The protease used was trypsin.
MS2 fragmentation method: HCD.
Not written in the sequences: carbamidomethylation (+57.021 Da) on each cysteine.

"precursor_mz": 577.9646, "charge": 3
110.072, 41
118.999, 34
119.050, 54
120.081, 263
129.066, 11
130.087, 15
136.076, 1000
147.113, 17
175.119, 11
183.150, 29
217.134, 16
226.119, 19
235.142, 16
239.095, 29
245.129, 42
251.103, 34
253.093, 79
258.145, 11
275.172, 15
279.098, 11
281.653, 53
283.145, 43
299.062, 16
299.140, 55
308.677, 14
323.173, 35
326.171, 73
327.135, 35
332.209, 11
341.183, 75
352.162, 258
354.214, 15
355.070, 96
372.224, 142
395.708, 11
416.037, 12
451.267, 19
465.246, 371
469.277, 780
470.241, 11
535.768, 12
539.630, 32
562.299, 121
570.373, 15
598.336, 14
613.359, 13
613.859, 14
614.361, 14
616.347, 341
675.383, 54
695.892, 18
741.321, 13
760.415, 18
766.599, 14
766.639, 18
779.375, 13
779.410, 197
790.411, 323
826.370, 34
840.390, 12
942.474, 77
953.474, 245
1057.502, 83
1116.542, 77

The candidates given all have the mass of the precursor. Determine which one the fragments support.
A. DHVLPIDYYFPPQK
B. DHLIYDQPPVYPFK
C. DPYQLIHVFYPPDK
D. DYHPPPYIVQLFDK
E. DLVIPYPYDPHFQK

DHVLPIDYYFPPQK (A). Matched b and y ion counts: 20 for A, 2 for B, 2 for C, 2 for D and 2 for E.

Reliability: 99%
Matched peaks:
110.072 immonium H
120.081 immonium F
130.087 y1-NH3
136.076 immonium Y
147.113 y1
217.134 int(FP-CO)
226.119 int(PQ)
235.142 y4++
245.129 int(FP)
251.103 int(DY-CO)
253.093 b2
258.145 y2-NH3
275.172 y2
279.098 int(DY)
281.653 b5++
299.140 int(YY-CO)
308.677 y5++
323.173 int(PPQ)
326.171 int(PID)
327.135 int(YY)
352.162 b3
354.214 y3-H2O
372.224 y3
395.708 b7++
451.267 y4-H2O
465.246 b4
469.277 y4
470.241 int(FPPQ)
562.299 b5
616.347 y5
675.383 b6
779.410 y6
790.411 b7
942.474 y7
953.474 b8
1057.502 y8
1116.542 b9